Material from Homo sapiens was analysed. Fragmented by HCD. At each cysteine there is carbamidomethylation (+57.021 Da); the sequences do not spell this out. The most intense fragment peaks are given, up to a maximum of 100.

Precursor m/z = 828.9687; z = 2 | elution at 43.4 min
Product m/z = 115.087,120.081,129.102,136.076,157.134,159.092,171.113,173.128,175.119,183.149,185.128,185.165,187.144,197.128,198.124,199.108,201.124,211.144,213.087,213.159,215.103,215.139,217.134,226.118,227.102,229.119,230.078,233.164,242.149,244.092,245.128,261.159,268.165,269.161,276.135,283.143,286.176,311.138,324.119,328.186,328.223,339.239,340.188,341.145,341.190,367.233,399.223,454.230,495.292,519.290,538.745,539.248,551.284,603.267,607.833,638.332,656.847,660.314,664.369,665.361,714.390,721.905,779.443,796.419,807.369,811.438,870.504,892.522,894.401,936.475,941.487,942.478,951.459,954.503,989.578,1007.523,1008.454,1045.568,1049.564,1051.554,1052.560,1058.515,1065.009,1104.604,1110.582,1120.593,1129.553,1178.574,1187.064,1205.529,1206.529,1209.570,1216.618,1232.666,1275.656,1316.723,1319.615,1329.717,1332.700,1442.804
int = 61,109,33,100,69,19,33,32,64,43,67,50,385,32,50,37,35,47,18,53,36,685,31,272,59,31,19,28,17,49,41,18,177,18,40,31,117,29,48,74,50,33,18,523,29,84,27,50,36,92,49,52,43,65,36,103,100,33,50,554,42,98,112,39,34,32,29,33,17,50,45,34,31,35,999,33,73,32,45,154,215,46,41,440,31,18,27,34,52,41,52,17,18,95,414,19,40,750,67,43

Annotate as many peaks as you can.
175.119: y1 +R, 519.290: y5, 779.443: y7 +LF, 892.522: y8 +I, 989.578: y9 +P, 495.292: y9++, 1104.604: y10 +D, 1232.666: y11 +Q, 1329.717: y12 +P, 665.361: y12++, 1442.804: y13 +I, 721.905: y13++, 215.139: b2 +TI, 328.223: b3 +I, 607.833: y11-H2O++, 656.847: y12-NH3++, 197.128: b2-H2O, 187.144: a2, 173.128: int SL-CO, 183.149: int IP-CO, 198.124: int PQ-CO, 201.124: int SL, 211.144: int IP, 213.087: int DP, 226.118: int PQ, 233.164: int LF-CO, 244.092: int QD, 261.159: int LF, 341.145: int PQD, 454.230: int IPQD, 551.284: int PQDPI, 664.369: int PQDPIL, 120.081: Imm-F

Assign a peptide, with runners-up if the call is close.
TIIPQDPILFSGSLR (near certain, 99%)

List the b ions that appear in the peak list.
b2 and b3.